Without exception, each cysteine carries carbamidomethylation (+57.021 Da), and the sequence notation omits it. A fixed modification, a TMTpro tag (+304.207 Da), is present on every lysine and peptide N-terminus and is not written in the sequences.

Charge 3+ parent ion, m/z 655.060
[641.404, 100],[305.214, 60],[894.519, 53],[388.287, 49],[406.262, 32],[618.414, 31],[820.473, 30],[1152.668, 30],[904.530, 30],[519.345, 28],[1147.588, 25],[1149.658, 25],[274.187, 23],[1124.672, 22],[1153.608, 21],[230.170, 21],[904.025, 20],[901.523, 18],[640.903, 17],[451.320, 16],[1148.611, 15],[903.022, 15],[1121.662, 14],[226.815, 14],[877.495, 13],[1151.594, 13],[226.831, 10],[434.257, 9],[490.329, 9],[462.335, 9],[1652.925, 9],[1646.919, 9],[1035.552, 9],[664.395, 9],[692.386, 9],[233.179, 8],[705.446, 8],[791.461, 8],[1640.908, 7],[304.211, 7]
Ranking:
- EPLFSSKDK (confidence 60%)
Observed mass: 1962.158 Da
Interpreted peaks: 305.214 is cleaved tag; 406.262 is a1; 451.320 is y1; 434.257 is b1; 791.461 is b4

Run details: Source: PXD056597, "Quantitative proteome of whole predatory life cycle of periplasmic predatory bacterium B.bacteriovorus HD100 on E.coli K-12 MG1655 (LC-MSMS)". Sampled organism(s): Bdellovibrio bacteriovorus HD100. The sample: strain: HD100 and K-12 MG1655; material: cell pellet; genotype: wild type; medium: Ca/HEPES buffer. Proteolytic enzyme: trypsin. Analysis was carried out on Orbitrap Fusion Lumos.